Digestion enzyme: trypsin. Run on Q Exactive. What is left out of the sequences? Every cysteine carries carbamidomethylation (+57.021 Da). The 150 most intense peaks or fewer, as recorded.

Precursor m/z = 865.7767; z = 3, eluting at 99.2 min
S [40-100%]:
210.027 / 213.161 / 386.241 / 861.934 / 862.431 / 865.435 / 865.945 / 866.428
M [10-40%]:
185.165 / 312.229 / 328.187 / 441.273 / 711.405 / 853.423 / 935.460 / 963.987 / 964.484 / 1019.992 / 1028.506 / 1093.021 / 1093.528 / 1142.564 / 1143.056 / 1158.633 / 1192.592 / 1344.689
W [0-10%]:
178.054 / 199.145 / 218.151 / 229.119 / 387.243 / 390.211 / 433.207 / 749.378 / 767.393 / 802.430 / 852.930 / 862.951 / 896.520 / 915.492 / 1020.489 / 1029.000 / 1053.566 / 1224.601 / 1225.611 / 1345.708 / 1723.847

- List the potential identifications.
  LVVVEEGFPQSSVGDHIANQVSQR
ID confidence: 99%

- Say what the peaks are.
  185.165  a2
199.145  int. VV
213.161  b2
229.119  int. VE
312.229  b3
328.187  int. VVE
390.211  y3
749.378  y14^2
802.430  y7
852.930  y16-H2O^2
853.423  y16-NH3^2
861.934  y16^2
862.431  y16^2 13C
915.492  y8
935.460  y17^2
963.987  y18^2
964.484  y18^2 13C
1019.992  y19-NH3^2
1020.489  y19-NH3^2 13C
1028.506  y19^2
1029.000  y19^2 13C
1093.021  y20^2
1093.528  y20^2 13C
1142.564  y21^2
1224.601  y11
1225.611  y11 13C

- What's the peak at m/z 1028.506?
  m/z 1028.506 = y19^2; the last 19 residues (EGFPQSSVGDHIANQVSQR), charge 2+.

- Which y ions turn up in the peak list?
  y3, y7, y8, y11, y14, y16, y17, y18, y19, y20 and y21.

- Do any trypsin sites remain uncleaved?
  No site was missed.

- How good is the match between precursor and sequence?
  The calculated m/z equals 865.7769; accordingly, the error equals -0.2 ppm.